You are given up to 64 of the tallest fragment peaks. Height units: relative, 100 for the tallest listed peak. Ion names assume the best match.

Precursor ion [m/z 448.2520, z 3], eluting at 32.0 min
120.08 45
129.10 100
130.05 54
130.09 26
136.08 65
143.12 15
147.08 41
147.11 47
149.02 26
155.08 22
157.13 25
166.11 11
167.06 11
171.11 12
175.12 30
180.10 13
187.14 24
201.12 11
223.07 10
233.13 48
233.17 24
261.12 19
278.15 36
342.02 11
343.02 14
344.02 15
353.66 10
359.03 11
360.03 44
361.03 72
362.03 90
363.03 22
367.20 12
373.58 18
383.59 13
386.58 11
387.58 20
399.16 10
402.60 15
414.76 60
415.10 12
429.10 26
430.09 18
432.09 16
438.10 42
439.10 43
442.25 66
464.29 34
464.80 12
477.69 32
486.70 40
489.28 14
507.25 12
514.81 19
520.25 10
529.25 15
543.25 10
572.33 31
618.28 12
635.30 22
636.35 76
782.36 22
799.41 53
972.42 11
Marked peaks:
m/z 175.12: y1 +R
m/z 166.11: y2^2 +R
m/z 414.76: y7^2
m/z 464.29: y8^2 +V
m/z 514.81: y9^2 +T
m/z 572.33: y10^2 +D
m/z 442.25: prec-18^3
What it could be:
* QADTVGLVVERR: 90%
Mods: none
Monoisotopic mass: 1341.7365 Da
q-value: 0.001
Protein: 3-hydroxyanthranilate 3,4-dioxygenase (HAAO, A0A8C4GEC1)
Location: 99-110
Protein's organism: Dicentrarchus labrax
Stretches of unproven order: Q1-A2, G6-E10

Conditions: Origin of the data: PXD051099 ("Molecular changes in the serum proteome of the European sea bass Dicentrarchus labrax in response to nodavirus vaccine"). Source organism: Dicentrarchus labrax. Sample conditions: material: blood serum. Proteins were proteolysed with trypsin. Which instrument? Orbitrap Exploris 480.